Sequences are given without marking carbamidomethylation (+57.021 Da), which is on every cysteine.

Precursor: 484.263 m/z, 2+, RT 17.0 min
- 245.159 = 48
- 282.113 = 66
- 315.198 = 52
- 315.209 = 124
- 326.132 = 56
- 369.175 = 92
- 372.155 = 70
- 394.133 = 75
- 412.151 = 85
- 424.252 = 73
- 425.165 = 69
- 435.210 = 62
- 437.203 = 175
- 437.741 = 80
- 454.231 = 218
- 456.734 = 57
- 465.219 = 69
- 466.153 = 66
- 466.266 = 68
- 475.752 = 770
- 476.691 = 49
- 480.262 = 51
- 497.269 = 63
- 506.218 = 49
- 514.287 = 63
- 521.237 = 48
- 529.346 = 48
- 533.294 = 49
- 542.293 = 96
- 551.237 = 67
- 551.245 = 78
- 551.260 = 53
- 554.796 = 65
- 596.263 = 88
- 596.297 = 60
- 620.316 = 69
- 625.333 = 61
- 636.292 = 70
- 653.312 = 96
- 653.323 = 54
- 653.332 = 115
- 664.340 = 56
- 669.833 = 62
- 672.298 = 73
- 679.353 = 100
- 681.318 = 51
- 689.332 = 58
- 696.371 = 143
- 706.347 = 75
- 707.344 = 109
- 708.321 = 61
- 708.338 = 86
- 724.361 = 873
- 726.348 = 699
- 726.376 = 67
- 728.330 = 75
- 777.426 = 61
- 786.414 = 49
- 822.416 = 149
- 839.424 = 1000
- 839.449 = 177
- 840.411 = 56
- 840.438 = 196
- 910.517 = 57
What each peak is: y3 315.198 | LN[Ammonia-loss]D internal 326.132 | b4-17 437.203 | b4 454.231 | precursor-17^2 475.752 | y5-17 497.269 | a6 625.333 | b6-17 636.292 | b6 653.323 | a7 696.371 | b7-18 706.347 | b7-17 707.344 | y7-18 708.338 | b7 724.361 | y7 726.348 | y8 839.424
Leading candidate: KLN[Ammonia-loss]DAQAPK
Conf.: 0.55
Runners-up: KLNDAQ[Ammonia-loss]APK - 0.30
Protein match: Immunoglobulin G-binding protein A (spa, P38507)

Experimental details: Organism of origin: Candidatus Lokiarchaeum ossiferum. Sample conditions: material: formaldehyde-crosslinked cell lysate; treatment: IgG beads (control); extract: immunoprecipitation, on-bead digest. Proteins were proteolysed with trypsin. Instrument: timsTOF HT.